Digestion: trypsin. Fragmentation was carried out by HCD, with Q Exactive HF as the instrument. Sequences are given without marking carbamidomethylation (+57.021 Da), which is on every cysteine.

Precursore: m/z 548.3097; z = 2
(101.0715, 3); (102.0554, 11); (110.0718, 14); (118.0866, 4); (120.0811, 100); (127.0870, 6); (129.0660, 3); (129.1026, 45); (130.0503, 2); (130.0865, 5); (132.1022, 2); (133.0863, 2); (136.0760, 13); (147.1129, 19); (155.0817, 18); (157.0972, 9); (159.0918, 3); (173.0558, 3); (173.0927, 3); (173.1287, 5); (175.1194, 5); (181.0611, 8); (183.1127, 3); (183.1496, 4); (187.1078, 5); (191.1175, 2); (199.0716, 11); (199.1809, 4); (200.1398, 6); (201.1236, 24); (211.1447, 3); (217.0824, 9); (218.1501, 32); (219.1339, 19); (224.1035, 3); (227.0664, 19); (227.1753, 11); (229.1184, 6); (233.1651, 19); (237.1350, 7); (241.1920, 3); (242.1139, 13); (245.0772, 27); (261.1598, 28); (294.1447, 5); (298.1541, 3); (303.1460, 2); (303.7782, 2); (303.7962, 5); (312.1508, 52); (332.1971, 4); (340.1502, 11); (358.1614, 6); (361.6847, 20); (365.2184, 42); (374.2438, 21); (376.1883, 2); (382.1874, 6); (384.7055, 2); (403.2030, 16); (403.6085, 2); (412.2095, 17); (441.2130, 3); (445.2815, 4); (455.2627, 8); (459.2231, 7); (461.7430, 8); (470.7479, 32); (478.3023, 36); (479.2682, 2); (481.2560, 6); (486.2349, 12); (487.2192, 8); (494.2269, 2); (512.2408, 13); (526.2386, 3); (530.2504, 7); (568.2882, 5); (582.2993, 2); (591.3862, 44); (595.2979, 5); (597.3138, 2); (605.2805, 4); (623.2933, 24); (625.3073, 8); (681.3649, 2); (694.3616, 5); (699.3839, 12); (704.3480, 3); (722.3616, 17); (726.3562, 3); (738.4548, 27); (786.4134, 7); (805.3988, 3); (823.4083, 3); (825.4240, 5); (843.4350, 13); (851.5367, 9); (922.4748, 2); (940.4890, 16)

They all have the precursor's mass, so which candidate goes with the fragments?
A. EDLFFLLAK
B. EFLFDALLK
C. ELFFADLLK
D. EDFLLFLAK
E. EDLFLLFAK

The answer is E. Series b and y, matched ions: 7 for A, 1 for B, 1 for C, 6 for D and 9 for E.

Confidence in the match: 99%
Ion assignments: 102.0554: a1, 120.0811: imm. F, 129.1026: y1-H2O, 130.0865: y1-NH3, 147.1129: y1, 200.1398: y2-H2O, 201.1236: y2-NH3, 217.0824: a2, 218.1501: y2, 227.0664: b2-H2O, 245.0772: b2, 332.1971: int. LFA, 340.1502: b3-H2O, 358.1614: b3, 365.2184: y3, 374.2438: int. LFL, 376.1883: int. DLF, 445.2815: int. LLFA, 478.3023: y4, 487.2192: b4-H2O, 591.3862: y5, 738.4548: y6, 851.5367: y7